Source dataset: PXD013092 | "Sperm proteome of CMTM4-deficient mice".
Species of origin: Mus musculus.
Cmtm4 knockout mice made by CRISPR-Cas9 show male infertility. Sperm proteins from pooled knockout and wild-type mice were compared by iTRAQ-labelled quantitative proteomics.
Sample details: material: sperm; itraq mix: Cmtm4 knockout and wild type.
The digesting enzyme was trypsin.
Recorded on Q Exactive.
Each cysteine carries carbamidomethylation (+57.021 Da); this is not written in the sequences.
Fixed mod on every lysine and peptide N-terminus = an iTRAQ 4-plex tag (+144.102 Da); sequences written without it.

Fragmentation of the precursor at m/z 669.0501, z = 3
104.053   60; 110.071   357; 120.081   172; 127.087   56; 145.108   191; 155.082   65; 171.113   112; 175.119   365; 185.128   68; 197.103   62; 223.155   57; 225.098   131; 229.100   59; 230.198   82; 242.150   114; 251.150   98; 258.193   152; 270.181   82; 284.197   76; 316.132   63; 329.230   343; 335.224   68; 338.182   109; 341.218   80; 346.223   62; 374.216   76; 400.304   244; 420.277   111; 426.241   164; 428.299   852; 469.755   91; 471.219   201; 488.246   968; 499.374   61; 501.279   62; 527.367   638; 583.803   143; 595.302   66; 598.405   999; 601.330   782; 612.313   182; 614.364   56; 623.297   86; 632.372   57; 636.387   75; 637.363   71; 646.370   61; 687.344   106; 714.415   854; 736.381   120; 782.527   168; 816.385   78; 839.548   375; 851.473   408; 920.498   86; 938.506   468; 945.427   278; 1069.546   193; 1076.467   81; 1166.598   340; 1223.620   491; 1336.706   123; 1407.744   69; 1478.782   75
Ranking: {"LAVVAALGPMSHLLPSER": "99%"}
Modified residues: only the fixed ones
Calculated monoisotopic mass: 2004.1312 Da
Explained intensity: 88%
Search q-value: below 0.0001
Species: Mus musculus
Observed mass: 2004.128 Da
Residues whose order the peaks leave open: P15-E17
Annotated peaks:
598.405  b5
488.246  y4
714.415  y6
428.299  b3
601.330  y5
527.367  b4
1223.620  y11
938.506  y8
851.473  y7
839.548  b8
175.119  y1
110.071  Imm-H
329.230  b2
1166.598  y10
400.304  a3
471.219  y4-NH3
1069.546  y9
145.108  intact tag
612.313  y11++
782.527  b7
426.241  y7++
258.193  b1
583.803  y10++
225.098  internal SH
1336.706  y12
242.150  internal VAA
171.113  internal AV
338.182  internal SHL
251.150  internal HL
469.755  y8++
920.498  y8-H2O
270.181  internal AVV
230.198  a1
341.218  internal AVVA
1478.782  y14
637.363  b12-H2O++
1407.744  y13
185.128  internal AL
155.082  internal GP
316.132  internal PMS
197.103  internal SH-CO
646.370  b12++
499.374  a4
104.053  Imm-M
229.100  internal PM
223.155  internal HL-CO
127.087  internal GP-CO